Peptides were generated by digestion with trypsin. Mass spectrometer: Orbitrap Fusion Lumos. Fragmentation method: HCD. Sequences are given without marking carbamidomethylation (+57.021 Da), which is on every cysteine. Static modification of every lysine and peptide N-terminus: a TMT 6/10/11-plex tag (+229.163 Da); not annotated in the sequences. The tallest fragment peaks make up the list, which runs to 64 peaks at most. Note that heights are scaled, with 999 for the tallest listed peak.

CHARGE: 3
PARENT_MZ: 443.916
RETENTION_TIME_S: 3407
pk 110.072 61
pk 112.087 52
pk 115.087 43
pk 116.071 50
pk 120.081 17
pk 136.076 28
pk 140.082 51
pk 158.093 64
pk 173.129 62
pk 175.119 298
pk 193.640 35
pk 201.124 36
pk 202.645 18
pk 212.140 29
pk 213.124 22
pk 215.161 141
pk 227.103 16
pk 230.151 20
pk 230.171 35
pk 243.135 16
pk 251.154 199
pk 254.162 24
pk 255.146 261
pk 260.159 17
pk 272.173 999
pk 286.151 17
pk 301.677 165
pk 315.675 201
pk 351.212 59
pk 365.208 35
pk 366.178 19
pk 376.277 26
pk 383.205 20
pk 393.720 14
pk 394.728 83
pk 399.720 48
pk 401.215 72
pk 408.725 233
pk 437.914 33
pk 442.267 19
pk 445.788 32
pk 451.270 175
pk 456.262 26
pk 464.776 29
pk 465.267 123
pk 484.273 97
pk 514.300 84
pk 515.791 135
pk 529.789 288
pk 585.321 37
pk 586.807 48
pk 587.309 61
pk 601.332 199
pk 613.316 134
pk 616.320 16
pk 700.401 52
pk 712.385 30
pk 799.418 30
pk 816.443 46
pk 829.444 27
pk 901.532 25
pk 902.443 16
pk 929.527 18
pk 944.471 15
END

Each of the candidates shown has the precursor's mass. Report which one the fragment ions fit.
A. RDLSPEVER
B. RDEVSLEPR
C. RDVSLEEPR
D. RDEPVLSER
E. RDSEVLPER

It's B: RDEVSLEPR. Tally of matched b and y ions: 6 for A, 17 for B, 10 for C, 7 for D and 11 for E.

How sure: secure, 99%
Peak assignments: 175.119 is y1, 272.173 is y2, 401.215 is y3, 514.300 is y4, 601.332 is y5, 700.401 is y6, 829.444 is y7, 944.471 is y8, 193.640 is b1^2+, 251.154 is b2^2+, 315.675 is b3^2+, 365.208 is b4^2+, 816.443 is b5, 408.725 is b5^2+, 929.527 is b6, 465.267 is b6^2+, 529.789 is b7^2+, 158.093 is y1-NH3, 254.162 is y2-H2O, 255.146 is y2-NH3, 383.205 is y3-H2O, 484.273 is b2-NH3, 613.316 is b3-NH3, 712.385 is b4-NH3, 799.418 is b5-NH3, 399.720 is b5-H2O^2+, 456.262 is b6-H2O^2+, 901.532 is a6, 437.914 is prec-H2O^3+, 173.129 is internal SL-CO, 201.124 is internal SL, 227.103 is internal EP, 243.135 is internal LE, 112.087 is imm R-NH3, 230.171 is tag ion